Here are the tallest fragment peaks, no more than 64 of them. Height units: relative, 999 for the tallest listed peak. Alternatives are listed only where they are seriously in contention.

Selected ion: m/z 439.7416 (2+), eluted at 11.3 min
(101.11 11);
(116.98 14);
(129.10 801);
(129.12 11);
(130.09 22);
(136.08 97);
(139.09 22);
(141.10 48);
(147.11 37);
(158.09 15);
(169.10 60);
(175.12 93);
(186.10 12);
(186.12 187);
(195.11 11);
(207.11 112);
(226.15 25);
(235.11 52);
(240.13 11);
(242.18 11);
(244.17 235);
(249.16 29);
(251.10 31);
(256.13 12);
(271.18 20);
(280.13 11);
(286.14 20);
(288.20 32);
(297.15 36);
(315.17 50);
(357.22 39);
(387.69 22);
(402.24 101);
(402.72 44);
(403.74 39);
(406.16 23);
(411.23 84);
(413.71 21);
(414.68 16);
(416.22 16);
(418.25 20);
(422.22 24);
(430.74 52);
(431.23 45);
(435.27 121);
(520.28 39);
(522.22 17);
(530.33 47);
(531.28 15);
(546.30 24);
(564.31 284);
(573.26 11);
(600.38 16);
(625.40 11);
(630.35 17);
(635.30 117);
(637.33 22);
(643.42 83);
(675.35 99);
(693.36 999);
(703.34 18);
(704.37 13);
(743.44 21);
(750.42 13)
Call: GKEEFIR
Assignment confidence: 99%
Modifications: none
Molecular formula: C39H63N11O12
Matched intensity: 50%
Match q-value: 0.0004
From protein: Anhydromevalonate phosphate decarboxylase (MMP1288, Q6LXR1)
Location: 411-417
Precursor neutral mass: 877.469 Da
Order not shown by the fragments: none
Fragment assignments:
ion	m/z
y1	175.12
y2	288.20
y3	435.27
y4	564.31
y5	693.36
y6^2+	411.23
b2	186.12
b3	315.17
b6	704.37
y1-NH3	158.09
y2-NH3	271.18
y3-NH3	418.25
y4-H2O	546.30
y5-H2O	675.35
y6-NH3^2+	402.72
b2-NH3	169.10
b3-H2O	297.15
parent-H2O^2+	430.74
parent-NH3^2+	431.23
internal EEF	406.16
imm. K	101.11

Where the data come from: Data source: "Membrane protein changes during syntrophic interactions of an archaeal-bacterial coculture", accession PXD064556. Species listed for the study: Nitratidesulfovibrio vulgaris str. Hildenborough and Methanococcus maripaludis S2. Sample conditions: treatment: monoculture; material: whole cells; medium: CCMA medium, anaerobic, 37 °C; time: stationary phase. For digestion, trypsin was used. Instrument used: Orbitrap Exploris 480. Fragmentation used: HCD.